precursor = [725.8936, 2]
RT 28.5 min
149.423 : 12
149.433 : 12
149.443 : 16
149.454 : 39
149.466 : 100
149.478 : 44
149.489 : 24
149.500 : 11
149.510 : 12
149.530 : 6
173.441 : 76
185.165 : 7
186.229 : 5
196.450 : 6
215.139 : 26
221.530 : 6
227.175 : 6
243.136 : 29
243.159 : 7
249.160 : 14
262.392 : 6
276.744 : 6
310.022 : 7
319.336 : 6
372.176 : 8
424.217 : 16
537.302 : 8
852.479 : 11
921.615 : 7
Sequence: LEELNTTIIYNK, probability 0.90
Modifications: none | Molecular formula: C65H107N15O22 | Calculated monoisotopic mass: 1449.7715 Da | Intensity explained: 18% | Cleavages seen: 5 of 11 | Taxon: Clostridioides difficile | Neutral mass: 1449.773 Da
Identified fragments: [(215.14, "a2"), (243.14, "b2"), (372.18, "b3"), (424.22, "y3"), (537.30, "y4"), (852.48, "y7")]

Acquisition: Species of origin: Clostridioides difficile 630. Cleavage enzyme: trypsin. Note that the data were acquired on Orbitrap Fusion with HCD fragmentation.